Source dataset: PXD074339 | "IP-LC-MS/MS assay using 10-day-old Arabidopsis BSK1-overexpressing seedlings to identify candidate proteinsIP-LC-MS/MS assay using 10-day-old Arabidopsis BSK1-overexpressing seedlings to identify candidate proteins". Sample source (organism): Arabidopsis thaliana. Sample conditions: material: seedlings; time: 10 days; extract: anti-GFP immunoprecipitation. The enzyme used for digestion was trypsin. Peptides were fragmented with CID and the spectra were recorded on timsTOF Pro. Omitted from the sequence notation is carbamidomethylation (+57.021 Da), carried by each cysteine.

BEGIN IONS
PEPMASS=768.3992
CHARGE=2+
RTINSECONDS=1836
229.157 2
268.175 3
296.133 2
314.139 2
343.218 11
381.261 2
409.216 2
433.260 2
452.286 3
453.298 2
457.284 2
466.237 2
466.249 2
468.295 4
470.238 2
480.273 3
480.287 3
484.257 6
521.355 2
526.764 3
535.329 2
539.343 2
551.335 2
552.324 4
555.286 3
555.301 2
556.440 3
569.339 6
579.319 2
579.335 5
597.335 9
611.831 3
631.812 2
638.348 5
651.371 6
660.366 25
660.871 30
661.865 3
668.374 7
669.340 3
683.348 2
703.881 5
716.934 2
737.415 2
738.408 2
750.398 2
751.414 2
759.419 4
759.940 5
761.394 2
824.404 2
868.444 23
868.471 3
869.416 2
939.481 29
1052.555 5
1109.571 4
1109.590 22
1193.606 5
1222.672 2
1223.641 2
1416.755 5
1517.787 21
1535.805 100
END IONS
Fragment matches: 343.218: y3, 480.273: y4, 638.348: y6, 868.444: y8, 939.481: y9, 470.238: y9 2+, 1052.555: y10, 1109.571: y11, 555.286: y11 2+, 1222.672: y12, 611.831: y12 2+, 660.366: y13 2+, 703.881: y14 2+, 314.139: b3, 597.335: b6, 668.374: b7, 1193.606: b12, 651.371: y13-H2O 2+, 296.133: b3-H2O, 409.216: b4-H2O, 466.237: b5-H2O, 579.319: b6-H2O, 751.414: b8-H2O, 569.339: a6, 1535.805: precursor, 660.871: y13 2+ M+1
Peptide call: ESPLGLATESAHPAR
Conf.: almost certain, 99%
Modifications: none | Calculated mass: 1534.7740 Da | Mass error: +6.4 ppm | Explained intensity: 67% | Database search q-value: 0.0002 | Precursor neutral mass: 1534.784 Da | Order not fixed by the main ion series: T8-E9, S10-A11, P13-R15